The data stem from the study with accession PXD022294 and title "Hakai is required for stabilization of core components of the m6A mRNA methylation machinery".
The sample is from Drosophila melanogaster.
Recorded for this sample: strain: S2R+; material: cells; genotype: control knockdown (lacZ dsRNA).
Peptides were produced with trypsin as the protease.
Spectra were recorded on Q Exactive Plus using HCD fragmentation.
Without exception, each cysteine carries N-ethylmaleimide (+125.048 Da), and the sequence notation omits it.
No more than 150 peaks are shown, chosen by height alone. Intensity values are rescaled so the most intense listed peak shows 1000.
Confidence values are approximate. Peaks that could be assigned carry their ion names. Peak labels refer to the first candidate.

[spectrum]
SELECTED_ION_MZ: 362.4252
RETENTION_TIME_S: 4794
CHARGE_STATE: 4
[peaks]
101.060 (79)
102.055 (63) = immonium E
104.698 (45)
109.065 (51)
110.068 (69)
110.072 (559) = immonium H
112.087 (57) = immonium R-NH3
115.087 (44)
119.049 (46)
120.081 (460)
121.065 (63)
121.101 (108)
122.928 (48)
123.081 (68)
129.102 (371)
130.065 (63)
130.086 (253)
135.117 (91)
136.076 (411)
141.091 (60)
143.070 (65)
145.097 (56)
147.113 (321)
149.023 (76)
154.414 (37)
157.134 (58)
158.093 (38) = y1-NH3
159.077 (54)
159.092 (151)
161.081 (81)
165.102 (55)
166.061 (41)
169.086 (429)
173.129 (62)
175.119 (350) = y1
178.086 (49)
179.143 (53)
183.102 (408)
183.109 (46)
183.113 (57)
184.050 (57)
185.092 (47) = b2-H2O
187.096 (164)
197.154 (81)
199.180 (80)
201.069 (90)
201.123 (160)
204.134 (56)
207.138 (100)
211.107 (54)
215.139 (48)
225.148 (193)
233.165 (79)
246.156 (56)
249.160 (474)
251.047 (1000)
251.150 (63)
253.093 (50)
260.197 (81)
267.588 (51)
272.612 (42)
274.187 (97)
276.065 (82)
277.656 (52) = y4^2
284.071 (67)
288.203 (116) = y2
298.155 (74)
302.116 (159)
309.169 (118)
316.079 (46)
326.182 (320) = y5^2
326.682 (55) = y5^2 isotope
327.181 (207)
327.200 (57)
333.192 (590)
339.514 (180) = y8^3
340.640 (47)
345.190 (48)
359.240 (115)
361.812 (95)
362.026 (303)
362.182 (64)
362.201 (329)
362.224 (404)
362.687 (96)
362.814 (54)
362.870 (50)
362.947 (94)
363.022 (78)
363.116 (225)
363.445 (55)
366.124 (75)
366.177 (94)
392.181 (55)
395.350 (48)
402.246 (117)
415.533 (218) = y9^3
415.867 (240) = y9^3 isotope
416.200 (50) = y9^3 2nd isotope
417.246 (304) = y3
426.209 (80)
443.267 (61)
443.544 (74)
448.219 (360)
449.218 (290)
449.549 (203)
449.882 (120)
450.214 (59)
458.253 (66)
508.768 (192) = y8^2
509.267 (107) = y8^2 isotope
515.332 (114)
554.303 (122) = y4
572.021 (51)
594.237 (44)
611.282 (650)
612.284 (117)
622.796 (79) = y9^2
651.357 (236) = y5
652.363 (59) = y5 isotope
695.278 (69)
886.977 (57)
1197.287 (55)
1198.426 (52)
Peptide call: TTCHDIPHELR (99%)
Calculated monoisotopic mass: 1445.6721 Da; Precursor error: -0.3 ppm; Protein match: Putative ATP-dependent RNA helicase DHX57 (Dmel\CG1582, Q9VZ55); Species: Drosophila melanogaster